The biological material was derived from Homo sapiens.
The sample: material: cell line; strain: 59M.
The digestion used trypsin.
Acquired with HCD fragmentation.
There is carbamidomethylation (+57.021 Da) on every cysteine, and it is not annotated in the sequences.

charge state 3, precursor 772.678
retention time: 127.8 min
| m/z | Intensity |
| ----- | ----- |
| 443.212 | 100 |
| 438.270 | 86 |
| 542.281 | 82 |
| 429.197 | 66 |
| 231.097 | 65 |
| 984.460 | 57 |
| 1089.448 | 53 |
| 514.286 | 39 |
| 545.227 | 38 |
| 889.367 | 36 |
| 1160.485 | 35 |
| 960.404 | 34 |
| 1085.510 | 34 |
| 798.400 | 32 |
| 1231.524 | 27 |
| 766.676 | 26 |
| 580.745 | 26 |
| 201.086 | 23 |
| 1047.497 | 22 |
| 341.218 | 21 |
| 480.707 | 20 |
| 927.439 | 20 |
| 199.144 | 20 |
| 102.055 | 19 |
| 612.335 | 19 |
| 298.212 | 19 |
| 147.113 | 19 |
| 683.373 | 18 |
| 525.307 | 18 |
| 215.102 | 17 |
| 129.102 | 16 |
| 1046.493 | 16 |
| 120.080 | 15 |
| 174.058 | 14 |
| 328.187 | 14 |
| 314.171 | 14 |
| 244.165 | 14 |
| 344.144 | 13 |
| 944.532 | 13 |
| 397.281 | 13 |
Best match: [Acetyl]-MSDEREVAEAATGEDASSPPPK (confidence 0.99)
Chemical formula: C94H150N26O40S
Bonds covered: 16 of 21
Species: Homo sapiens
Stretches of unproven order: S2-V7
Marked peaks: 102.055 imm. E, 129.102 y1-H2O, 147.113 y1, 174.058 b1, 201.086 int AE, 244.165 y2, 341.218 y3, 429.197 int EVAE, 438.270 y4, 480.707 b8^2, 525.307 y5, 545.227 b9^2, 580.745 b10^2, 612.335 y6, 683.373 y7, 766.676 parent-H2O^3, 798.400 y8, 889.367 b7, 927.439 y9, 960.404 b8, 984.460 y10, 1085.510 y11, 1089.448 b9, 1160.485 b10, 1231.524 b11